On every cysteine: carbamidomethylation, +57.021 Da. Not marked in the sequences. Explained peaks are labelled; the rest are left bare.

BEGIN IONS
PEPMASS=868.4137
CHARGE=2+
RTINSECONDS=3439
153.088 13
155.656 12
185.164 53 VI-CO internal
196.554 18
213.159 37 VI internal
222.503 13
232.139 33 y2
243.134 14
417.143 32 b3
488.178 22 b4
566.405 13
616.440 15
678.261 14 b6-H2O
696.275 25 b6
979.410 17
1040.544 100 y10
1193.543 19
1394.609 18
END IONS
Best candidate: [+42.0106]-MNEAAHPQVIQAGDGR
How sure: 90%
Mods: acetylation on the N-terminus; Formula: C71H114N24O25S; Precursor mass error: +1.2 ppm; Intensity explained: 68%; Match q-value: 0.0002; Protein match: Ras association domain family member 6 (rassf6, A0A671VXJ3); Species: Sparus aurata; Neutral mass: 1734.813 Da; Stretches of unproven order: M1-E3, A5-H6, P7-D14, G15-R16

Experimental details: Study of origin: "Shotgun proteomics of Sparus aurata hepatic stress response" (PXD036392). The sample is from Sparus aurata. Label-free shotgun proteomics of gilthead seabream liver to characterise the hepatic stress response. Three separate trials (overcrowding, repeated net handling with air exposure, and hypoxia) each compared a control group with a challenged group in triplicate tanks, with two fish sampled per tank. The sample: material: liver; trial: net handling; time: 45 days. Proteins were digested with trypsin. Tandem mass spectra were obtained on Q Exactive.